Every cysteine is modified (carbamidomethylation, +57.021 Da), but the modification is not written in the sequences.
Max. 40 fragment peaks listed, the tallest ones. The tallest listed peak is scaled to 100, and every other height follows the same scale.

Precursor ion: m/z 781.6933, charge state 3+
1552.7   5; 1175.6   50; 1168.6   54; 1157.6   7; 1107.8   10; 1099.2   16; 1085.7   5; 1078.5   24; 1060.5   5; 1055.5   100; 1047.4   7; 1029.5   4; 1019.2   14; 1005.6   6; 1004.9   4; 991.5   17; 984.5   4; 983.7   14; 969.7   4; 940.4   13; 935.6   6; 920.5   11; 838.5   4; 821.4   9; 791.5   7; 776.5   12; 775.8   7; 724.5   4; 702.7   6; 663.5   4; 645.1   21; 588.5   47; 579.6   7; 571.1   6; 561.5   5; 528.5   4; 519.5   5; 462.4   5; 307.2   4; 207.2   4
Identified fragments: y2 (307.2); y5 (663.5); y6 (791.5); y7 (920.5); y8 (991.5); y9 (1078.5); y10 (1175.6); y10(2+) (588.5); y11(2+) (645.1); y12(2+) (702.7); b8 (940.4); b9 (1055.5); b9(2+) (528.5); b10 (1168.6); b14 (1552.7); b17(2+) (983.7); b18(2+) (1019.2); b19(2+) (1099.2); y9-H2O (1060.5); y10-H2O (1157.6); a2 (207.2); parent-H2O(3+) (775.8)
Assignment: AYTGREFDDLPSAEQREACK
Estimated probability: 99%
Mods: only the fixed ones
Intensity explained: 80%
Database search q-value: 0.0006
Neutral mass: 2342.058 Da
Order taken from the database: A1-D8, R16-E17

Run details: Material from Pogona vitticeps was analysed. The protease here was trypsin. Which instrument? Orbitrap Fusion Lumos. Fragment tolerance: 0.5 m/z.